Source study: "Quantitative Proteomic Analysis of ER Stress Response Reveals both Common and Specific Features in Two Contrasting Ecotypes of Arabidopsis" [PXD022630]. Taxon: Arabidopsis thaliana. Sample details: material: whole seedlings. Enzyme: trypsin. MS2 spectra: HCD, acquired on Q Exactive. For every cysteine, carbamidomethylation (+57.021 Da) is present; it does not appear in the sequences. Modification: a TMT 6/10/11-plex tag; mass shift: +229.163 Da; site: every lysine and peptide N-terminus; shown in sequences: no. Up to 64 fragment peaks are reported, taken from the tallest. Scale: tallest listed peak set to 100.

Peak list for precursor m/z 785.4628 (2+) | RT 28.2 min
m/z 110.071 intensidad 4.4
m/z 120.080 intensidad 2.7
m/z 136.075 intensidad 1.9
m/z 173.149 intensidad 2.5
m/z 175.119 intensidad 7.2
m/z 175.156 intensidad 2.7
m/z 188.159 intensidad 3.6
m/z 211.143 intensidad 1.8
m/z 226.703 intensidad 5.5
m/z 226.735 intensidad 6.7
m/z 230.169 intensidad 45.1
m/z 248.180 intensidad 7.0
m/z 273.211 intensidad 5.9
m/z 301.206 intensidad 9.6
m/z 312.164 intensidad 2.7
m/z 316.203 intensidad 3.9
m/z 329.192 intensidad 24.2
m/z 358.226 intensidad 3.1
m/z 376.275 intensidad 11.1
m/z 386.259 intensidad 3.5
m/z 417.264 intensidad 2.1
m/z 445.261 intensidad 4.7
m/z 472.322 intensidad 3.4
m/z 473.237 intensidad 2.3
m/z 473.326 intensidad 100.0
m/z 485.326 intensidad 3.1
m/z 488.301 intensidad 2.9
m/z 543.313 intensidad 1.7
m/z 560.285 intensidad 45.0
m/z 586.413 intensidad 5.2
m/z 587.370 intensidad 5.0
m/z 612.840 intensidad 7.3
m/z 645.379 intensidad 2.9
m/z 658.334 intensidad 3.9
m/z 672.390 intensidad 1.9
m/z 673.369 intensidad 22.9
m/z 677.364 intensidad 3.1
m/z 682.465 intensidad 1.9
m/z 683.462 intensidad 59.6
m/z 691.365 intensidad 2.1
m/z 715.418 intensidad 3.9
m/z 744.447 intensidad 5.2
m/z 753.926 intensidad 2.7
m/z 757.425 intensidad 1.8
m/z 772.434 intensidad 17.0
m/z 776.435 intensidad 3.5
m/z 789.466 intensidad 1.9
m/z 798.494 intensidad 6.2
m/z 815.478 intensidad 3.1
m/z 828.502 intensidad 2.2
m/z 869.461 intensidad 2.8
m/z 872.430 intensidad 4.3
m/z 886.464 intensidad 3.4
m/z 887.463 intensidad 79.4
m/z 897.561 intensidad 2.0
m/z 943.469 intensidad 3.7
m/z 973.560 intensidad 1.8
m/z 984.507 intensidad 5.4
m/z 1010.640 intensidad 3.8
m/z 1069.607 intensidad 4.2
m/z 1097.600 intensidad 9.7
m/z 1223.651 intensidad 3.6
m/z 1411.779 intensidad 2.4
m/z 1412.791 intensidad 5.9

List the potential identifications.
AGSDLVDPLPK (very high)

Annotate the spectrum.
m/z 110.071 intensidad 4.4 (?)
m/z 120.080 intensidad 2.7 (?)
m/z 136.075 intensidad 1.9 (?)
m/z 173.149 intensidad 2.5 (?)
m/z 175.119 intensidad 7.2 (?)
m/z 175.156 intensidad 2.7 (?)
m/z 188.159 intensidad 3.6 (?)
m/z 211.143 intensidad 1.8 (int(PL))
m/z 226.703 intensidad 5.5 (?)
m/z 226.735 intensidad 6.7 (?)
m/z 230.169 intensidad 45.1 (cleaved tag)
m/z 248.180 intensidad 7.0 (?)
m/z 273.211 intensidad 5.9 (a1)
m/z 301.206 intensidad 9.6 (b1)
m/z 312.164 intensidad 2.7 (?)
m/z 316.203 intensidad 3.9 (?)
m/z 329.192 intensidad 24.2 (?)
m/z 358.226 intensidad 3.1 (b2)
m/z 376.275 intensidad 11.1 (y1)
m/z 386.259 intensidad 3.5 (?)
m/z 417.264 intensidad 2.1 (a3)
m/z 445.261 intensidad 4.7 (b3)
m/z 472.322 intensidad 3.4 (?)
m/z 473.237 intensidad 2.3 (?)
m/z 473.326 intensidad 100.0 (y2)
m/z 485.326 intensidad 3.1 (?)
m/z 488.301 intensidad 2.9 (?)
m/z 543.313 intensidad 1.7 (?)
m/z 560.285 intensidad 45.0 (b4)
m/z 586.413 intensidad 5.2 (y3)
m/z 587.370 intensidad 5.0 (?)
m/z 612.840 intensidad 7.3 (?)
m/z 645.379 intensidad 2.9 (a5)
m/z 658.334 intensidad 3.9 (?)
m/z 672.390 intensidad 1.9 (?)
m/z 673.369 intensidad 22.9 (b5)
m/z 677.364 intensidad 3.1 (?)
m/z 682.465 intensidad 1.9 (?)
m/z 683.462 intensidad 59.6 (y4)
m/z 691.365 intensidad 2.1 (?)
m/z 715.418 intensidad 3.9 (?)
m/z 744.447 intensidad 5.2 (a6)
m/z 753.926 intensidad 2.7 (?)
m/z 757.425 intensidad 1.8 (?)
m/z 772.434 intensidad 17.0 (b6)
m/z 776.435 intensidad 3.5 (?)
m/z 789.466 intensidad 1.9 (?)
m/z 798.494 intensidad 6.2 (y5)
m/z 815.478 intensidad 3.1 (?)
m/z 828.502 intensidad 2.2 (?)
m/z 869.461 intensidad 2.8 (b7-H2O)
m/z 872.430 intensidad 4.3 (?)
m/z 886.464 intensidad 3.4 (?)
m/z 887.463 intensidad 79.4 (b7)
m/z 897.561 intensidad 2.0 (y6)
m/z 943.469 intensidad 3.7 (?)
m/z 973.560 intensidad 1.8 (?)
m/z 984.507 intensidad 5.4 (b8)
m/z 1010.640 intensidad 3.8 (y7)
m/z 1069.607 intensidad 4.2 (a9)
m/z 1097.600 intensidad 9.7 (b9)
m/z 1223.651 intensidad 3.6 (?)
m/z 1411.779 intensidad 2.4 (?)
m/z 1412.791 intensidad 5.9 (?)

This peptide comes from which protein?
Asparagine synthetase [glutamine-hydrolyzing] 2 (ASN2, Q9LV77), residues 565 to 575 (other genes whose proteins hold it: 1).

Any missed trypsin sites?
Zero.

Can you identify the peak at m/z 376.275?
The ion y1 gives the peak at m/z 376.275; it corresponds to the last residue (K), charge 1+.

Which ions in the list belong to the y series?
y1, y2, y3, y4, y5, y6 and y7.